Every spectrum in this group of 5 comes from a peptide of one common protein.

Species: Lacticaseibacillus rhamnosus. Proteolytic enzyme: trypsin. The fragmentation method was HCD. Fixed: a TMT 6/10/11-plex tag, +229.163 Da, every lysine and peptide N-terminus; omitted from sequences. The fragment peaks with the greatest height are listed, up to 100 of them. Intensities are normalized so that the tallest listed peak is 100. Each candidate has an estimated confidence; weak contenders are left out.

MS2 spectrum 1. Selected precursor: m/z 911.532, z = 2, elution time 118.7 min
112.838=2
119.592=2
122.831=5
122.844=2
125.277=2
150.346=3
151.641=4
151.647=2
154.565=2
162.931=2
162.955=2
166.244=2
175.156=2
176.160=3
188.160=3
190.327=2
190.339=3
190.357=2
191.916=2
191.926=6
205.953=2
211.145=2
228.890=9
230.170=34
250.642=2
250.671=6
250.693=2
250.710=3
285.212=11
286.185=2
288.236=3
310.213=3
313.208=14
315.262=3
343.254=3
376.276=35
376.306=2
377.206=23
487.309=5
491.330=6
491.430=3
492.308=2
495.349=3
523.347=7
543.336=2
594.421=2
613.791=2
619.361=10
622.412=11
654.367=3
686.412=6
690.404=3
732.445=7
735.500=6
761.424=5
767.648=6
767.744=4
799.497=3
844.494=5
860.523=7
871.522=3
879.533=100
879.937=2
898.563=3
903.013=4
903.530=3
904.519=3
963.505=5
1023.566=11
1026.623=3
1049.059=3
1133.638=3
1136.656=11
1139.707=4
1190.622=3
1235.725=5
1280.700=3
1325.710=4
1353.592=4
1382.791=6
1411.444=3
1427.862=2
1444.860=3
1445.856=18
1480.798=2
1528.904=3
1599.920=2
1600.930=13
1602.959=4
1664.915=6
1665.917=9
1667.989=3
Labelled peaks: 376.276 (y(1)), 619.361 (y(3)), 732.445 (y(4)), 1023.566 (y(6)), 1136.656 (y(7)), 1235.725 (y(8)), 1445.856 (y(10)), 377.206 (b(1)), 686.412 (b(4)), 799.497 (b(5)), 1427.862 (y(10)-H2O), 523.347 (b(3)-CH4SO), 622.412 (b(4)-CH4SO), 735.500 (b(5)-CH4SO), 898.563 (b(6)-CH4SO), 1026.623 (b(7)-CH4SO), 1139.707 (b(8)-CH4SO), 1382.791 (b(10)-CH4SO), 879.533 (p-CH4SO++), 903.013 (p-NH3++), 310.213 (int. PLV), 230.170 (tag ion)
Rank 1: M[Oxidation]PLVLYQIQDK 99%
Further peaks fit a co-eluting peptide: IEAFTGDGAVSAVK, 2+, precursor 912.02. Ions: 543.336 (b(3)), 690.404 (b(4)), 963.505 (b(7)), 1133.638 (y(10)), 1190.622 (b(10)), 1280.700 (y(11))

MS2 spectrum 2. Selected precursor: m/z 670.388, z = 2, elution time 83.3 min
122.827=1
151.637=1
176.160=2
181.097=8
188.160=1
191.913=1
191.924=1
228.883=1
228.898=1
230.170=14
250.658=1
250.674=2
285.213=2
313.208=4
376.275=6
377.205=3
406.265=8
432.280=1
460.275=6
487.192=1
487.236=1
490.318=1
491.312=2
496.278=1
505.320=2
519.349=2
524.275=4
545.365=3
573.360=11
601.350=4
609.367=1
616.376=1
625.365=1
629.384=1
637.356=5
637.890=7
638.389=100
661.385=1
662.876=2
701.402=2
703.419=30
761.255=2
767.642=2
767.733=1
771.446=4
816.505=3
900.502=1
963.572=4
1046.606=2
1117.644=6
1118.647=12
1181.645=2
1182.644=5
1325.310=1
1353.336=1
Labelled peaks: 376.275 (y(1)), 505.320 (y(2)), 703.419 (y(4)), 816.505 (y(5)), 963.572 (y(6)), 377.205 (b(1)), 524.275 (b(2)), 637.356 (b(3)), 460.275 (b(2)-CH4SO), 573.360 (b(3)-CH4SO), 900.502 (b(6)-CH4SO), 496.278 (a(2)), 609.367 (a(3)), 638.389 (p-CH4SO++), 661.385 (p-H2O++), 230.170 (tag ion)
Rank 1: M[Oxidation]FIPTEK 99%

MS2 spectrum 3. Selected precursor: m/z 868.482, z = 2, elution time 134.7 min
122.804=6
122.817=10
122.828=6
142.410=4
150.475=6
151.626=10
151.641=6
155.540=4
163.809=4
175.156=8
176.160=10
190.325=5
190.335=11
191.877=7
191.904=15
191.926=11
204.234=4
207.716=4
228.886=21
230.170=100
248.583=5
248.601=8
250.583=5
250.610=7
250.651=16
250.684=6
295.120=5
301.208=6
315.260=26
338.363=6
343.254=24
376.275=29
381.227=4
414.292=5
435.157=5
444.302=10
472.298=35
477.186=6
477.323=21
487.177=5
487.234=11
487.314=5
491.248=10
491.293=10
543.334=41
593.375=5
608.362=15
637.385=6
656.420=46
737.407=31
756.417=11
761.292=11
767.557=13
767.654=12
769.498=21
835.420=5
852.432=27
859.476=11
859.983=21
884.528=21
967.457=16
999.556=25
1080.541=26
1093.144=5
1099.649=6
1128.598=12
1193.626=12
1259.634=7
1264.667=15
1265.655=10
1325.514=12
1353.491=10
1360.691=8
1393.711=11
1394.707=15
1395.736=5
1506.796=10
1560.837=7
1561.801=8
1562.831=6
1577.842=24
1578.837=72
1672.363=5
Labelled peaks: 376.275 (y(1)), 477.323 (y(2)), 608.362 (y(3)), 737.407 (y(4)), 852.432 (y(5)), 967.457 (y(6)), 1080.541 (y(7)), 1193.626 (y(8)), 1264.667 (y(9)), 1393.711 (y(10)), 343.254 (b(1)), 472.298 (b(2)), 543.334 (b(3)), 656.420 (b(4)), 769.498 (b(5)), 884.528 (b(6)), 999.556 (b(7)), 1128.598 (b(8)), 1259.634 (b(9)), 1360.691 (b(10)), 315.260 (a(1)), 444.302 (a(2)), 859.476 (p-H2O++), 230.170 (tag ion), 859.983 (p-H2O++ isotope), 1394.707 (y(10) isotope)
Rank 1: IEAIIDDEMTK 99%

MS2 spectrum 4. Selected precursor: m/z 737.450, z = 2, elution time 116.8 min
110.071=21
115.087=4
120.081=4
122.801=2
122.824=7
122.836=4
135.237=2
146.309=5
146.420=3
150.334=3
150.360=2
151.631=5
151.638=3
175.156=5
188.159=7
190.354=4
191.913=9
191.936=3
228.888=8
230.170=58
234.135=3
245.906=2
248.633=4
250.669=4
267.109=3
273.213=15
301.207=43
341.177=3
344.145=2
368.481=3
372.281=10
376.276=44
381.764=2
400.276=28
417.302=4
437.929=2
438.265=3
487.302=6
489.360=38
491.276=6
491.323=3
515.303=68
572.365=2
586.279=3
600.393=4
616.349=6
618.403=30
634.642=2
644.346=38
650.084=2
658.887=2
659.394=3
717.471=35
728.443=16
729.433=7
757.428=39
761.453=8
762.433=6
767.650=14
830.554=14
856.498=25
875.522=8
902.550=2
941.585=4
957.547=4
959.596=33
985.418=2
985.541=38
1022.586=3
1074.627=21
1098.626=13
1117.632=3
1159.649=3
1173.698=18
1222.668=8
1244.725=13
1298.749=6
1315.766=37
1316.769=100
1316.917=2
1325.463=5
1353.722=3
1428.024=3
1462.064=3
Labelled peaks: 376.276 (y(1)), 489.360 (y(2)), 618.403 (y(3)), 717.471 (y(4)), 830.554 (y(5)), 959.596 (y(6)), 1074.627 (y(7)), 1173.698 (y(8)), 301.207 (b(1)), 400.276 (b(2)), 515.303 (b(3)), 644.346 (b(4)), 757.428 (b(5)), 856.498 (b(6)), 985.541 (b(7)), 1098.626 (b(8)), 600.393 (y(3)-H2O), 941.585 (y(6)-H2O), 273.213 (a(1)), 372.281 (a(2)), 616.349 (a(4)), 729.433 (a(5)), 957.547 (a(7)), 728.443 (p-H2O++), 344.145 (int. VDE), 230.170 (tag ion)
Rank 1: AVDEIVELK 99%

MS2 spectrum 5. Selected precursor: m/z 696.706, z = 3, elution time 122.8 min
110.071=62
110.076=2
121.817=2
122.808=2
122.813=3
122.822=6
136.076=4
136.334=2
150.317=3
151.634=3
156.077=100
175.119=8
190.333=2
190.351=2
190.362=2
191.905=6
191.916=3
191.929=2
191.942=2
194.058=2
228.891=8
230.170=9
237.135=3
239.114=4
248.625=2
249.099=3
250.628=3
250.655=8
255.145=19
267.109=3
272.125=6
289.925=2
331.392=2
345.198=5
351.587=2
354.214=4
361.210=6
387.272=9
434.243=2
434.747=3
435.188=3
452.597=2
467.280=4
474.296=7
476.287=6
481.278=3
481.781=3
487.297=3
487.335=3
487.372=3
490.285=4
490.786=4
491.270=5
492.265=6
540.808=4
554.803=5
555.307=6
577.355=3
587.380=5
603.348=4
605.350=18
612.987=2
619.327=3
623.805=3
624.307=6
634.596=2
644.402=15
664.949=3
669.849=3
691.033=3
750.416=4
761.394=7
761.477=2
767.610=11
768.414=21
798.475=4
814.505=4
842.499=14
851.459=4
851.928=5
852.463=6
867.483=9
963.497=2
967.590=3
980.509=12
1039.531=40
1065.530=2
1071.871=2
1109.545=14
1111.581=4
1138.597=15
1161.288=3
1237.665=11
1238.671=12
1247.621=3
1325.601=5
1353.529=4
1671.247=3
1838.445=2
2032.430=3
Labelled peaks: 175.119 (y(1)), 387.272 (y(3)), 603.348 (y(5)), 750.416 (y(6)), 851.459 (y(7)), 980.509 (y(8)), 1109.545 (y(9)), 623.805 (y(10)++), 361.210 (b(1)), 474.296 (b(2)), 587.380 (b(3)), 644.402 (b(4)), 842.499 (b(6)), 490.285 (b(7)++), 554.803 (b(8)++), 619.327 (b(9)++), 669.849 (b(10)++), 481.278 (b(7)-H2O++), 814.505 (a(6)), 691.033 (p-NH3+++), 110.071 (H immonium), 230.170 (tag ion), 490.786 (b(7)++ isotope), 555.307 (b(8)++ isotope)
Rank 1: MILGPTHEETFTDLVR 99%

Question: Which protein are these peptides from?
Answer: Proline--tRNA ligase (proS, A0A853J1Y7).

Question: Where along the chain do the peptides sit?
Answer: MFIPTEK (6-12), IEAIIDDEMTK (53-63), MILGPTHEETFTDLVR (104-119), MPLVLYQIQDK (128-138), AVDEIVELK (534-542).

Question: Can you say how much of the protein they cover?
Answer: 54 of 576 amino acid residues (9%).